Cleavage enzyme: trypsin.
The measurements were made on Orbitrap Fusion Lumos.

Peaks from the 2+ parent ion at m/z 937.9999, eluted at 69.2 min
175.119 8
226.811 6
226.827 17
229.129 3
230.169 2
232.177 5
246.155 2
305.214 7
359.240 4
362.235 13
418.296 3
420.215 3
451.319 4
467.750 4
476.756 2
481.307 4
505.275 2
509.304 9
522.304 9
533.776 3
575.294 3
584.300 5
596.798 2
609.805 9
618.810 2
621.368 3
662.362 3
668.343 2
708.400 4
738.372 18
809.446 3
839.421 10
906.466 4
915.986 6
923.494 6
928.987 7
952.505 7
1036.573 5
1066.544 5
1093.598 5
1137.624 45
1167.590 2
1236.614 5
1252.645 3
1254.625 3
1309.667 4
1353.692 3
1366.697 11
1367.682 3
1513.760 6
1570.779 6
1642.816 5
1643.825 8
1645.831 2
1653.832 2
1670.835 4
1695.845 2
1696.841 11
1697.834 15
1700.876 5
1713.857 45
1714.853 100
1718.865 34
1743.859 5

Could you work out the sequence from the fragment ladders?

The 2+ precursor at m/z 937.9999 corresponds to a neutral mass of 1873.985 Da.

y series, read from the C-terminus, beginning at water plus a proton (19.018):
y1 175.119: +156.101 = R
y2 246.155: +71.036 = A
y3 359.240: +113.085 = L/I
y4 522.304: +163.064 = Y
y5 621.368: +99.064 = V
y6 708.400: +87.032 = S
y7 809.446: +101.046 = T
y8 923.494: +114.048 = N
y9 1036.573: +113.079 = L/I
y10 1137.624: +101.051 = T
y11 1252.645: +115.021 = D
y12 1309.667: +57.022 = G
y13 1366.697: +57.030 = G
y14 1513.760: +147.063 = F
Beyond the last y ion, up to the whole peptide (MH+): 361.23 = G with the terminal +304.21

Start at 1.007 (a proton) and follow the b series from the N-terminus:
b1 362.235: +361.228 = G with the terminal +304.21
b2 509.304: +147.069 = F
b(n) 738.372: +229.068 = a gap that may be D + N (this step gives no order)
b(n) 839.421: +101.049 = T
b(n) 952.505: +113.084 = L/I
b(n) 1066.544: +114.039 = N
b(n) 1167.590: +101.046 = T
b(n) 1254.625: +87.035 = S
b(n) 1353.692: +99.067 = V
b(n) 1700.876: +347.184 = a gap, left open
(MH+ - H2O) less the final b ion: 156.11 = R

The matching sequence is [TMTpro]-GFGGDTLNTSVYIAR, which has a calculated mass of 1873.986 Da. The ladders do not distinguish L from I.

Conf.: 99%
Fragment matches: 1137.62 is y10 | 738.37 is b5 | 362.24 is b1 | 1366.70 is y13 | 839.42 is b6 | 509.30 is b2 | 522.30 is y4 | 175.12 is y1 | 952.51 is b7 | 928.99 is prec-H2O(2+) | 305.21 is whole tag | 923.49 is y8 | 1513.76 is y14 | 1036.57 is y9 | 1066.54 is b8 | 1700.88 is b14 | 1236.61 is b10-H2O | 481.31 is a2 | 906.47 is y8-NH3 | 1309.67 is y12 | 359.24 is y3 | 708.40 is y6 | 1353.69 is b11 | 809.45 is y7 | 621.37 is y5 | 229.13 is y2-NH3 | 1252.65 is y11 | 1254.63 is b10 | 1167.59 is b9 | 505.28 is y4-NH3 | 246.16 is y2